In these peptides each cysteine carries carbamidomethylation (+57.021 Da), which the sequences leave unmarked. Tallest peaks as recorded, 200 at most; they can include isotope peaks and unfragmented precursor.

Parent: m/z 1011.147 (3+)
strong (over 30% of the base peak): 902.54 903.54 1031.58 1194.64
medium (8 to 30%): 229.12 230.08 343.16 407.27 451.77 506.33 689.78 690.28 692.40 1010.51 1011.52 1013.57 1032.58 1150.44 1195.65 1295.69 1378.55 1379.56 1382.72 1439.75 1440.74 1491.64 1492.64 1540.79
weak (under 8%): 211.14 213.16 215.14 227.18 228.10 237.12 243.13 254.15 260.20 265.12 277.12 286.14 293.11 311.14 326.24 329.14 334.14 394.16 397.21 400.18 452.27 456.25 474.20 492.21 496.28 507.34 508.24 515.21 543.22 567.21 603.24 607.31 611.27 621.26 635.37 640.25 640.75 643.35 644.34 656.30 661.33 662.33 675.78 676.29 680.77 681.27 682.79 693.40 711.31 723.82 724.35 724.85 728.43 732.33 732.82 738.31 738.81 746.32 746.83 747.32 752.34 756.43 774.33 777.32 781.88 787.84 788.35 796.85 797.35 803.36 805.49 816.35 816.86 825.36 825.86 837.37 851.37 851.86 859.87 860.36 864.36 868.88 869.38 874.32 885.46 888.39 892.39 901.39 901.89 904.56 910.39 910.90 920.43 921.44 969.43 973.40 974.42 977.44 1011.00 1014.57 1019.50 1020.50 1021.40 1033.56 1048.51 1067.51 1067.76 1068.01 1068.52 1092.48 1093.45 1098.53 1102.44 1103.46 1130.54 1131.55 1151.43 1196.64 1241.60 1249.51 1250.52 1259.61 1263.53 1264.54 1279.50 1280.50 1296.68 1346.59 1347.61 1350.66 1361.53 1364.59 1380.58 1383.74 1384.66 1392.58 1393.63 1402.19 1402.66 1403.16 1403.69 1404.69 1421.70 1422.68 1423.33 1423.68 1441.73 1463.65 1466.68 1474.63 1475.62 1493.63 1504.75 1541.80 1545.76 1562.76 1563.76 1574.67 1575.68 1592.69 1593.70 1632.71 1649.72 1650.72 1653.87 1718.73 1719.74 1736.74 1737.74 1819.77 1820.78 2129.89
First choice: VEGNDSSFHEFEITGSTYEPIGEVFLK
Confidence in the match: very high
Monoisotopic mass: 3030.4135 Da
Explained intensity: 68%
Protein match: Calcium-transporting ATPase (PSYICH_LOCUS15424, A0A9P0DBF1)
Position in protein: 372-398
Species: Psylliodes chrysocephalus
Precursor neutral mass: 3030.419 Da
Residues the ladder does not order: S6-H9, L26-K27
Fragment annotation:
* 211.14 = internal PI
* 215.14 = internal IT
* 229.12 = b2
* 230.08 = internal ND
* 237.12 = internal TY-CO
* 243.13 = internal EI
* 260.20 = y2
* 265.12 = internal TY
* 277.12 = internal EF
* 286.14 = b3
* 293.11 = internal YE
* 394.16 = internal TYE
* 397.21 = internal EPIG
* 400.18 = b4
* 407.27 = y3
* 451.77 = y8++
* 452.27 = y8++ M+1
* 496.28 = internal PIGEV
* 506.33 = y4
* 507.34 = y4 M+1
* 515.21 = b5
* 543.22 = internal HEFE
* 635.37 = y5
* 643.35 = internal PIGEVF
* 680.77 = b12-H2O++
* 681.27 = b12-NH3++
* 689.78 = b12++
* 690.28 = b12++ M+1
* 692.40 = y6
* 693.40 = y6 M+1
* 746.32 = b13++
* 746.83 = b13++ M+1
* 747.32 = b13++ M+2
* 787.84 = b14-H2O++
* 796.85 = b14++
* 797.35 = b14++ M+1
* 805.49 = y7
* 816.35 = b15-H2O++
* 816.86 = b15-H2O++ M+1
* 825.36 = b15++
* 825.86 = b15++ M+1
* 859.87 = b16-H2O++
* 860.36 = b16-NH3++
* 868.88 = b16++
* 869.38 = b16++ M+1
* 902.54 = y8
* 903.54 = y8 M+1
* 910.39 = b17-H2O++
* 973.40 = b9
* 1013.57 = y9-H2O
* 1014.57 = y9-H2O M+1
* 1031.58 = y9
* 1032.58 = y9 M+1
* 1102.44 = b10
* 1194.64 = y10
* 1195.65 = y10 M+1
* 1196.64 = y10 M+2
* 1249.51 = b11
* 1250.52 = b11 M+1
* 1295.69 = y11
* 1296.68 = y11 M+1
* 1361.53 = b12-NH3
* 1378.55 = b12
* 1379.56 = b12 M+1
* 1382.72 = y12
* 1439.75 = y13
* 1440.74 = y13 M+1
* 1463.65 = a13
* 1466.68 = y26++
* 1491.64 = b13
* 1492.64 = b13 M+1
* 1493.63 = b13 M+2
* 1540.79 = y14
* 1541.80 = y14 M+1
* 1574.67 = b14-H2O
* 1575.68 = b14-H2O M+1
* 1592.69 = b14
* 1593.70 = b14 M+1
* 1649.72 = b15
* 1650.72 = b15 M+1
* 1653.87 = y15
* 1718.73 = b16-H2O
* 1719.74 = b16-H2O M+1
* 1736.74 = b16
* 1737.74 = b16 M+1
* 1819.77 = b17-H2O
* 1820.78 = b17-H2O M+1
* 2129.89 = b19

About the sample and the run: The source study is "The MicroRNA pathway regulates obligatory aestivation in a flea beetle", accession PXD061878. The sample was taken from Psylliodes chrysocephalus. Recorded for this sample: material: whole body, adult females (pool of 4). Protease for the digest: trypsin. Tandem mass spectra were obtained on Q Exactive by means of HCD fragmentation.